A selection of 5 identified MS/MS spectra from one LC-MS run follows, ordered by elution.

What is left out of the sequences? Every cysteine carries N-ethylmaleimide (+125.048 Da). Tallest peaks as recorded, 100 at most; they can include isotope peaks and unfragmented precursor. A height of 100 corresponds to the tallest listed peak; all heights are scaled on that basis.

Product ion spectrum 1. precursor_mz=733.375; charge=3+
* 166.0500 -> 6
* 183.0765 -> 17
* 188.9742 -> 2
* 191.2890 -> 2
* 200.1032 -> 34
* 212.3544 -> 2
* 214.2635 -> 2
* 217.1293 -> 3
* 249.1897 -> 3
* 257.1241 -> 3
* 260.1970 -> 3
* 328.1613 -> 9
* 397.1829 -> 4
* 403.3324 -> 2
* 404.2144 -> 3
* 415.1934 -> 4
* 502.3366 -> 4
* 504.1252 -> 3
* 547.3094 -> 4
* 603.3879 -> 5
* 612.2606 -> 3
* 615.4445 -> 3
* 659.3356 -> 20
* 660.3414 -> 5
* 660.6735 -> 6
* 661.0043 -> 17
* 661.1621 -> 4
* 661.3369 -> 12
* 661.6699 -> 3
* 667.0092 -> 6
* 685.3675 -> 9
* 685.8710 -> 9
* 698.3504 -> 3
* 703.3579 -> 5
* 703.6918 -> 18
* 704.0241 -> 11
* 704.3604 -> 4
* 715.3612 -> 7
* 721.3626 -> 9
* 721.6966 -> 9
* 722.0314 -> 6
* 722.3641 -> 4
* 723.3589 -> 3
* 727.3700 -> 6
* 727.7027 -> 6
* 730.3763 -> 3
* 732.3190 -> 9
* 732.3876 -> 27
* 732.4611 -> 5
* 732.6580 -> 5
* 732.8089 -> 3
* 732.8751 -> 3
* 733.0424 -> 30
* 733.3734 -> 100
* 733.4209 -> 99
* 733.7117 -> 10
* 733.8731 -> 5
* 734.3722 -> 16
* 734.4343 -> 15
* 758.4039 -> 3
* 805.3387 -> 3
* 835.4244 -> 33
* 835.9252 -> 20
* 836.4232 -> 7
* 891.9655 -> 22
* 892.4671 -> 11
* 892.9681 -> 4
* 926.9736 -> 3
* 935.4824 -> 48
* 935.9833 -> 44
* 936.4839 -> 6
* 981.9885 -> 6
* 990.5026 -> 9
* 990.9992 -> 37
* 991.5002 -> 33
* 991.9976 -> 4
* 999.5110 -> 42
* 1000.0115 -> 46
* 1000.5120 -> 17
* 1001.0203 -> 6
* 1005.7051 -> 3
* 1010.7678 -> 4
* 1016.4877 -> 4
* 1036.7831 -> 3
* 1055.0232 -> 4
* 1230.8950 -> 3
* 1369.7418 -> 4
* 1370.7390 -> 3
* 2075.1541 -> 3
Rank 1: AQQSIGNEPKKEEVPSAAGEK as its M+1 isotope
Posterior probability: 90%
Not ruled out: none found
Chemical formula: C92H153N27O35
Backbone bonds with an ion: 9 of 20
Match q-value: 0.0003
Ions assigned: 404.21 is y4, 659.34 is y7, 758.40 is y8, 1016.49 is y10, 1369.74 is y13, 685.37 is y13^2, 835.42 is y16^2, 891.97 is y17^2, 935.48 is y18^2, 999.51 is y19^2, 200.10 is b2, 328.16 is b3, 415.19 is b4, 926.97 is y18-NH3^2, 990.50 is y19-H2O^2, 991.00 is y19-NH3^2, 1055.02 is y20-NH3^2, 183.08 is b2-NH3, 397.18 is b4-H2O, 727.37 is precursor-NH3^3, 733.04 is precursor^3, 257.12 is int QQ, 660.34 is y7 isotope, 685.87 is y13^2 isotope, 727.70 is precursor-NH3^3 isotope, 733.37 is precursor^3 isotope, 733.71 is precursor^3 2nd isotope, 835.93 is y16^2 isotope, 836.42 is y16^2 2nd isotope, 892.47 is y17^2 isotope, 892.97 is y17^2 2nd isotope, 935.98 is y18^2 isotope, 936.48 is y18^2 2nd isotope, 991.50 is y19-NH3^2 isotope, 992.00 is y19-NH3^2 2nd isotope, 1000.01 is y19^2 isotope, 1000.51 is y19^2 2nd isotope, 1001.02 is y19^2 3rd isotope, 1370.74 is y13 isotope

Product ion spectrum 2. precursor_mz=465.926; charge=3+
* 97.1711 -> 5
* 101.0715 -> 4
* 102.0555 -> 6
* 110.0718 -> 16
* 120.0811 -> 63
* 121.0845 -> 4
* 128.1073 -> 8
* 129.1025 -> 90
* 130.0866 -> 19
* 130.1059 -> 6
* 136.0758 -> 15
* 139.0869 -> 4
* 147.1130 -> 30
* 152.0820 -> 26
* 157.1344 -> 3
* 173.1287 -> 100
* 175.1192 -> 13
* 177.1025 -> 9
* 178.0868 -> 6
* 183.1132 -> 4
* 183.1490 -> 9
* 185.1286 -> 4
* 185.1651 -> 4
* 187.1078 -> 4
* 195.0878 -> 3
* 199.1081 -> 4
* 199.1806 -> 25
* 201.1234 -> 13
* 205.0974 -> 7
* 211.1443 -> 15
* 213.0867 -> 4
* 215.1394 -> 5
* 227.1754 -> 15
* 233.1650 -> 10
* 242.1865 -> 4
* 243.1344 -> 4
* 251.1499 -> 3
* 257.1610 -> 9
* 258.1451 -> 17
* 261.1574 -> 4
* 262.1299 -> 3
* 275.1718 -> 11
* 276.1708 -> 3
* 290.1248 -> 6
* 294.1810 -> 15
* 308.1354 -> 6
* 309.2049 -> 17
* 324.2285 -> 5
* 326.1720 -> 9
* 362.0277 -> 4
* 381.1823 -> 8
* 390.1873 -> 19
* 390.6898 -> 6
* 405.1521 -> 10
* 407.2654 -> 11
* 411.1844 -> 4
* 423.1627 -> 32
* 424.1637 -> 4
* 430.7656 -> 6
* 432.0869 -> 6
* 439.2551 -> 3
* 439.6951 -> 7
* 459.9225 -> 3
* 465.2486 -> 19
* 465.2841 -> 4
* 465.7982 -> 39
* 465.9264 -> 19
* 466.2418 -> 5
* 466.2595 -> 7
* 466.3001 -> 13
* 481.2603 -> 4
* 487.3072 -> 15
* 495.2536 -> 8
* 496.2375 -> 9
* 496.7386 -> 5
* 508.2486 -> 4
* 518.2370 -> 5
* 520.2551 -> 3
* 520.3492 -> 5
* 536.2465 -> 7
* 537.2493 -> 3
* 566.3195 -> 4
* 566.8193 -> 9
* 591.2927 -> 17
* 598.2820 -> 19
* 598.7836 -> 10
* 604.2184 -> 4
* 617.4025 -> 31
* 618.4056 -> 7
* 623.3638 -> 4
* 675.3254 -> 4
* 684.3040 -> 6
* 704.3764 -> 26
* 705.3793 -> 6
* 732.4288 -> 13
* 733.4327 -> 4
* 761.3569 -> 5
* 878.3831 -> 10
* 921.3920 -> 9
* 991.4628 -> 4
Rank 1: [Acetyl]-HQDLKDPLIFK
Posterior probability: 90%
Not ruled out: none found
Chemical formula: C65H102N16O18
Backbone bonds with an ion: 9 of 10
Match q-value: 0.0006
Ions assigned: 147.11 is y1, 294.18 is y2, 407.27 is y3, 520.35 is y4, 617.40 is y5, 309.20 is y5^2, 732.43 is y6, 430.77 is y7^2, 487.31 is y8^2, 308.14 is b2, 423.16 is b3, 536.25 is b4, 390.19 is b6^2, 495.25 is b8^2, 129.10 is y1-H2O, 130.09 is y1-NH3, 276.17 is y2-H2O, 290.12 is b2-H2O, 405.15 is b3-H2O, 518.24 is b4-H2O, 761.36 is b6-H2O, 381.18 is b6-H2O^2, 152.08 is a1, 508.25 is a4, 459.92 is precursor-H2O^3, 465.93 is precursor^3, 324.23 is int PLI, 326.17 is int DPL, 439.26 is int DPLI, 101.07 is immonium Q, 110.07 is immonium H, 120.08 is immonium F, 121.08 is immonium F isotope, 130.11 is y1-H2O isotope, 390.69 is b6^2 isotope, 424.16 is b3 isotope, 466.26 is precursor^3 isotope, 537.25 is b4 isotope, 618.41 is y5 isotope, 733.43 is y6 isotope

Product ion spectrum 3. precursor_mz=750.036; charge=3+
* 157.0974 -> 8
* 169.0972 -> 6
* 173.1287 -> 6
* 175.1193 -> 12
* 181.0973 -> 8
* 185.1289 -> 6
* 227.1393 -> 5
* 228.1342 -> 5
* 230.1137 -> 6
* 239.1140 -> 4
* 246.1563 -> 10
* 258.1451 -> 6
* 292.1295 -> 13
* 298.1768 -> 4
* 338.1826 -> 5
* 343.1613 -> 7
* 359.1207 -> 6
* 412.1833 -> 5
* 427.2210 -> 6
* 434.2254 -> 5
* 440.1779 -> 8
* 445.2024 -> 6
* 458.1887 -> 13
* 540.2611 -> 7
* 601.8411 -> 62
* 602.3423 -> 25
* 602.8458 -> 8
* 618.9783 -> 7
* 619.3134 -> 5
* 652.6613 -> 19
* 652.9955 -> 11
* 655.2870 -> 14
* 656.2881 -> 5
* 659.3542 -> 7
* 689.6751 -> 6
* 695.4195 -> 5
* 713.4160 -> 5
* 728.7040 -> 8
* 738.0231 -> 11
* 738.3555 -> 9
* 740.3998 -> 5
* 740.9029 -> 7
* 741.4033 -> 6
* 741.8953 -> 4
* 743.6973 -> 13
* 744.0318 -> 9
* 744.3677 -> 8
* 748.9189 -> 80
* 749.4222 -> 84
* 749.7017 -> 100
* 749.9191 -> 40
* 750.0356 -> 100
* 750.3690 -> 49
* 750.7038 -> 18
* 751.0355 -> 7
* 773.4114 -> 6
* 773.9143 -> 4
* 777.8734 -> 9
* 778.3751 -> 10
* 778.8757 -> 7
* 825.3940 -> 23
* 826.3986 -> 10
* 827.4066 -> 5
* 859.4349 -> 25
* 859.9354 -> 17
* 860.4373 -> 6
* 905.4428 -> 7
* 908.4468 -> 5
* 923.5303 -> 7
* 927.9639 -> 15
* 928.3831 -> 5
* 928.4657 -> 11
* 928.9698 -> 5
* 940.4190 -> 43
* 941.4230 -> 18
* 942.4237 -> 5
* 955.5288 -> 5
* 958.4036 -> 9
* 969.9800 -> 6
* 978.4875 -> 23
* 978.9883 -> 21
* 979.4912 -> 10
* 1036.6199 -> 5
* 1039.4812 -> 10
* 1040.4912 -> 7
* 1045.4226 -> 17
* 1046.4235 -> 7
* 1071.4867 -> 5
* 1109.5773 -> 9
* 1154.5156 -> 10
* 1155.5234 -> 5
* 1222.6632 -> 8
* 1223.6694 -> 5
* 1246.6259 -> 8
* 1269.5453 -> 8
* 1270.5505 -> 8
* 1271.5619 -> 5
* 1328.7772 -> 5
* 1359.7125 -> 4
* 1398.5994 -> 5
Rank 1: YQTHGDLDDTRLVEGITGEK as its M+1 isotope
Posterior probability: 99%
Not ruled out: none found
Chemical formula: C95H151N27O36
Backbone bonds with an ion: 7 of 19
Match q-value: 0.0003
Ions assigned: 434.23 is y4, 601.84 is y11^2, 659.35 is y12^2, 773.41 is y14^2, 859.43 is y16^2, 927.96 is y17^2, 618.98 is y17^3, 978.49 is y18^2, 652.66 is y18^3, 292.13 is b2, 1045.42 is b9, 258.15 is y2-H2O, 969.98 is y18-NH3^2, 743.70 is precursor-H2O^3, 749.70 is precursor^3, 602.34 is y11^2 isotope, 602.85 is y11^2 2nd isotope, 619.31 is y17^3 isotope, 653.00 is y18^3 isotope, 744.03 is precursor-H2O^3 isotope, 744.37 is precursor-H2O^3 2nd isotope, 750.04 is precursor^3 isotope, 750.37 is precursor^3 2nd isotope, 750.70 is precursor^3 3rd isotope, 773.91 is y14^2 isotope, 859.94 is y16^2 isotope, 860.44 is y16^2 2nd isotope, 928.47 is y17^2 isotope, 928.97 is y17^2 2nd isotope, 978.99 is y18^2 isotope, 979.49 is y18^2 2nd isotope, 1046.42 is b9 isotope

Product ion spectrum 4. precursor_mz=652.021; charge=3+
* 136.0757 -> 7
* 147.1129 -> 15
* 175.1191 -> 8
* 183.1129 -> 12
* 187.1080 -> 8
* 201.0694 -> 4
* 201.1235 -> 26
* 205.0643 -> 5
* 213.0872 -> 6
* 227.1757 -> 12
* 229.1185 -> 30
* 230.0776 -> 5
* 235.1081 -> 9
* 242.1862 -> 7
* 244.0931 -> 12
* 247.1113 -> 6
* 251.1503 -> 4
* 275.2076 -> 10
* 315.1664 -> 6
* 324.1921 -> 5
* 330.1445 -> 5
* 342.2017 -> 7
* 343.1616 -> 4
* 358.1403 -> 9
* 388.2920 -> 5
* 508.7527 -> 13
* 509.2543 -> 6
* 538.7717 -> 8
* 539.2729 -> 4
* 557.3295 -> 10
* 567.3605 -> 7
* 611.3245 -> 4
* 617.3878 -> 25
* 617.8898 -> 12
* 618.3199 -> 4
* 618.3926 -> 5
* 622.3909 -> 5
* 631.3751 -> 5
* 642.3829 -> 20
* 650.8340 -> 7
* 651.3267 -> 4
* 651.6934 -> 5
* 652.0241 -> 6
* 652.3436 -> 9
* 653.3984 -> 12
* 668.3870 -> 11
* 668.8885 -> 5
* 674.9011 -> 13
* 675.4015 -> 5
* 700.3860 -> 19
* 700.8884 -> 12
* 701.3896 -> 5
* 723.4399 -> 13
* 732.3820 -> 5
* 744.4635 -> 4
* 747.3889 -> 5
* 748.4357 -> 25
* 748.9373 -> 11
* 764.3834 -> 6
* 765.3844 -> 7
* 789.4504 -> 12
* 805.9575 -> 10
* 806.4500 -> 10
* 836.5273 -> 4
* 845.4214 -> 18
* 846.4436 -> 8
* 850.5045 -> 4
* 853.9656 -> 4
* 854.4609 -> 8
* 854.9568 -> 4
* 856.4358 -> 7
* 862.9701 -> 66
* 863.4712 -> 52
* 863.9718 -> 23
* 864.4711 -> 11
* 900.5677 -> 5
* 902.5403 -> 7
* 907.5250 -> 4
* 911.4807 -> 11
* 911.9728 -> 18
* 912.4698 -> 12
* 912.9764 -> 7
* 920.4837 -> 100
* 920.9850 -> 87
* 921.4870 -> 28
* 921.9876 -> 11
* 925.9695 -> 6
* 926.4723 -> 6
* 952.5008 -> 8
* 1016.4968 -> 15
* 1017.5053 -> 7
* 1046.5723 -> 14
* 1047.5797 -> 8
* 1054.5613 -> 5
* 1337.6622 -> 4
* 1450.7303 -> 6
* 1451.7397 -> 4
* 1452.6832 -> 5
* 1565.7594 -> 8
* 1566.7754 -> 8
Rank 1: IDNDFDQRLLTSFLKK as its M+1 isotope
Posterior probability: 99%
Not ruled out: none found
Chemical formula: C88H141N23O27
Backbone bonds with an ion: 12 of 15
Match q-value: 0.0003
Ions assigned: 147.11 is y1, 275.21 is y2, 388.29 is y3, 622.39 is y5, 723.44 is y6, 836.53 is y7, 617.39 is y10^2, 674.90 is y11^2, 748.44 is y12^2, 862.97 is y14^2, 920.48 is y15^2, 229.12 is b2, 343.16 is b3, 1565.76 is b13, 853.97 is y14-H2O^2, 854.46 is y14-NH3^2, 911.48 is y15-H2O^2, 911.97 is y15-NH3^2, 201.12 is a2, 315.17 is a3, 227.18 is int LL, 230.08 is int DN, 235.11 is int SF, 242.19 is int LK, 244.09 is int DQ, 617.89 is y10^2 isotope, 618.39 is y10^2 2nd isotope, 675.40 is y11^2 isotope, 748.94 is y12^2 isotope, 854.96 is y14-NH3^2 isotope, 863.47 is y14^2 isotope, 863.97 is y14^2 2nd isotope, 864.47 is y14^2 3rd isotope, 912.47 is y15-NH3^2 isotope, 912.98 is y15-NH3^2 2nd isotope, 920.99 is y15^2 isotope, 921.49 is y15^2 2nd isotope, 921.99 is y15^2 3rd isotope, 1566.78 is b13 isotope

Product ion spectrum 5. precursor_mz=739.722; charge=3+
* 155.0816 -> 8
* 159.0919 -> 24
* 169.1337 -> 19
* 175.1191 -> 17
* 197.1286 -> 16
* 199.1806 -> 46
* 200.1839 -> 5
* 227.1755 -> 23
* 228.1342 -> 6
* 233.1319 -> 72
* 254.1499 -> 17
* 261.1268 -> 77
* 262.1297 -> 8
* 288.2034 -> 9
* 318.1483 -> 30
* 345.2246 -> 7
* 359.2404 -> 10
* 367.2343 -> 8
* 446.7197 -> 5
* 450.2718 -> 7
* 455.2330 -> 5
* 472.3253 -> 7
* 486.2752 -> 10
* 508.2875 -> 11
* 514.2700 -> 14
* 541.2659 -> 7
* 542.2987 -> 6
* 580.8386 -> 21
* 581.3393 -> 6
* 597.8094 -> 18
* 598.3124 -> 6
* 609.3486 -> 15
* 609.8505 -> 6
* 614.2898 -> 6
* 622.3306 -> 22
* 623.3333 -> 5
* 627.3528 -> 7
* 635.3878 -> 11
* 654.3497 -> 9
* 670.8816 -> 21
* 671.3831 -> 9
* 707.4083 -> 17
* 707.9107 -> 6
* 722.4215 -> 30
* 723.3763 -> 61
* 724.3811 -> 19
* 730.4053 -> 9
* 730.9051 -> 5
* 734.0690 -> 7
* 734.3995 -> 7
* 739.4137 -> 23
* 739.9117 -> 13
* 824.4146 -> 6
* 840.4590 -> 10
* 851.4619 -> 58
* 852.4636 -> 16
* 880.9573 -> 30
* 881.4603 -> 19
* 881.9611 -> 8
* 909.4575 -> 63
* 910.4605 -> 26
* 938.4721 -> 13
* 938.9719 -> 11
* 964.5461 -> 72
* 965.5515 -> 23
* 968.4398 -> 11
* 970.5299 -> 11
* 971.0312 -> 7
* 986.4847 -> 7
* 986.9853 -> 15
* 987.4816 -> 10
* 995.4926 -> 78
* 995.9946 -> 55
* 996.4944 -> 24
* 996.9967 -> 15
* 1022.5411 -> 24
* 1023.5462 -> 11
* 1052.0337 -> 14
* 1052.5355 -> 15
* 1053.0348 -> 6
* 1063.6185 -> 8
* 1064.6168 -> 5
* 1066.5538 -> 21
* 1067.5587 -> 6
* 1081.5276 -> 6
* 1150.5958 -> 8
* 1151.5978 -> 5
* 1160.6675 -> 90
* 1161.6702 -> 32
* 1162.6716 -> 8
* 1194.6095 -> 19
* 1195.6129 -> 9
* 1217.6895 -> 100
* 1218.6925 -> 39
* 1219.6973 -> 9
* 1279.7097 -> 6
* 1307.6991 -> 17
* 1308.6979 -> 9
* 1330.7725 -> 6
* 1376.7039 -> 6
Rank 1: LLNDLRDPEQLWTNYGLR as its M+1 isotope
Posterior probability: 99%
Not ruled out: none found
Chemical formula: C99H154N28O30
Backbone bonds with an ion: 15 of 17
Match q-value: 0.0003
Ions assigned: 175.12 is y1, 288.20 is y2, 345.22 is y3, 508.29 is y4, 622.33 is y5, 723.38 is y6, 909.46 is y7, 455.23 is y7^2, 1022.54 is y8, 1150.60 is y9, 1376.70 is y11, 824.41 is y13^2, 880.96 is y14^2, 938.47 is y15^2, 995.49 is y16^2, 1052.03 is y17^2, 227.18 is b2, 840.46 is b7, 1066.55 is b9, 1194.61 is b10, 597.81 is b10^2, 1307.70 is b11, 654.35 is b11^2, 446.72 is y7-NH3^2, 986.48 is y16-H2O^2, 986.99 is y16-NH3^2, 199.18 is a2, 228.13 is int LN, 159.09 is immonium W, 200.18 is a2 isotope, 598.31 is b10^2 isotope, 623.33 is y5 isotope, 724.38 is y6 isotope, 881.46 is y14^2 isotope, 881.96 is y14^2 2nd isotope, 910.46 is y7 isotope, 938.97 is y15^2 isotope, 987.48 is y16-NH3^2 isotope, 995.99 is y16^2 isotope, 996.49 is y16^2 2nd isotope, 997.00 is y16^2 3rd isotope, 1023.55 is y8 isotope, 1052.54 is y17^2 isotope, 1053.03 is y17^2 2nd isotope, 1067.56 is b9 isotope, 1151.60 is y9 isotope, 1195.61 is b10 isotope, 1308.70 is b11 isotope

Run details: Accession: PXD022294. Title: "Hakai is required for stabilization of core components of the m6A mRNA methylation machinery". Species: Drosophila melanogaster. Sample details: strain: S2R+; material: cells; genotype: control knockdown (lacZ dsRNA). Protein cleavage by trypsin. Spectra from Q Exactive Plus, fragmentation method HCD.